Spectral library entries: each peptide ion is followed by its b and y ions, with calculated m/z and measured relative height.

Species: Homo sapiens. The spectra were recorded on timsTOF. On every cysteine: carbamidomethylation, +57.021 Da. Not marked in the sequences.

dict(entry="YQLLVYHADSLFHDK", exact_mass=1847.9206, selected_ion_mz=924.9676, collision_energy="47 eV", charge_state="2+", mz_array=[292.13, 399.20, 405.21, 518.30, 546.27, 617.37, 780.43, 861.41, 932.45, 988.53, 1069.51, 1232.57, 1331.64], intensity_array=[67, 78, 88, 32, 100, 69, 52, 22, 60, 51, 8, 30, 31], label=["b2", "y3", "b3", "b4", "y4", "b5", "b6", "y7", "y8", "b8", "y9", "y10", "y11"])

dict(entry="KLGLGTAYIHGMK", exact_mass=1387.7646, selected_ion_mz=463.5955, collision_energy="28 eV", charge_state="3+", mz_array=[278.15, 335.17, 412.29, 472.23, 489.25, 556.32, 570.36, 585.32, 630.84, 641.40, 748.38, 804.46, 819.42, 917.55, 920.47, 977.49, 1090.57, 1147.59], intensity_array=[65, 51, 67, 67, 21, 59, 100, 95, 41, 48, 67, 35, 63, 60, 40, 37, 37, 35], label=["y2", "y3", "b4", "y4", "y9++", "b11++", "b6", "y5", "y12++", "b7", "y6", "b8", "y7", "b9", "y8", "y9", "y10", "y11"])

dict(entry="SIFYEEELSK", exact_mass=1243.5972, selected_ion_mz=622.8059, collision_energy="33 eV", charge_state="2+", mz_array=[347.23, 348.19, 476.27, 605.31, 734.36, 897.42, 1044.49], intensity_array=[64, 79, 74, 86, 67, 100, 42], label=["y3", "b3", "y4", "y5", "y6", "y7", "y8"])

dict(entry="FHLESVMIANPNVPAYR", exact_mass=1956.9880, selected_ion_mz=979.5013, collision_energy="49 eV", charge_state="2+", mz_array=[285.13, 338.18, 398.22, 506.27, 527.26, 605.34, 614.29, 713.36, 816.44, 844.40, 930.48, 957.49, 1001.52, 1028.52, 1114.60, 1142.57, 1245.64, 1560.78], intensity_array=[71, 20, 59, 100, 79, 92, 68, 45, 32, 88, 84, 70, 29, 41, 48, 62, 30, 39], label=["b2", "y2", "b3", "y4", "b4", "y5", "b5", "b6", "y7", "b7", "y8", "b8", "y9", "b9", "y10", "b10", "y11", "y14"])

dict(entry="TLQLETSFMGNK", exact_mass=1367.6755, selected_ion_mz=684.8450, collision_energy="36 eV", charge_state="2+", mz_array=[318.18, 343.20, 449.22, 596.29, 683.32, 686.37, 784.37, 913.41, 1026.49, 1051.51, 1108.53, 1154.55], intensity_array=[44, 100, 7, 23, 52, 47, 69, 49, 52, 10, 38, 36], label=["y3", "b3", "y4", "y5", "y6", "b6", "y7", "y8", "y9", "b9", "b10", "y10"])

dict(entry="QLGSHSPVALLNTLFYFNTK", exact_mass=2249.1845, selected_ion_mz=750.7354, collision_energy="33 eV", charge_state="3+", mz_array=[439.23, 495.77, 509.27, 523.26, 552.31, 609.34, 610.29, 672.34, 806.42, 819.40, 877.45, 932.49, 990.54, 1033.54, 1103.62, 1147.58, 1217.66], intensity_array=[96, 85, 78, 79, 47, 95, 69, 45, 100, 93, 35, 26, 58, 29, 26, 84, 72], label=["b9++", "b10++", "y4", "b5", "b11++", "b12++", "b6", "y5", "b8", "y6", "b9", "y7", "b10", "y8", "b11", "y9", "b12"])

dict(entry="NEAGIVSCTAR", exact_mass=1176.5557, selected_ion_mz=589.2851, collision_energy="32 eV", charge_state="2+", mz_array=[244.09, 315.13, 372.15, 485.24, 507.23, 584.30, 594.27, 671.34, 693.33, 806.42, 863.44, 934.48, 1063.52], intensity_array=[42, 37, 35, 69, 29, 59, 81, 15, 100, 26, 85, 58, 24], label=["b2", "b3", "b4", "b5", "y4", "b6", "y5", "b7", "y6", "y7", "y8", "y9", "y10"])

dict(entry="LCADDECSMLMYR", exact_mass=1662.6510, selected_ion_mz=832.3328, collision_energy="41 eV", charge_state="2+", mz_array=[274.12, 338.18, 345.16, 460.19, 469.22, 575.21, 582.31, 704.26, 713.35, 800.38, 960.41, 1082.36, 1089.45, 1195.44, 1204.48, 1319.51, 1390.54], intensity_array=[79, 17, 97, 58, 45, 64, 32, 100, 23, 61, 8, 100, 46, 53, 69, 51, 97], label=["b2", "y2", "b3", "b4", "y3", "b5", "y4", "b6", "y5", "y6", "y7", "b9", "y8", "b10", "y9", "y10", "y11"])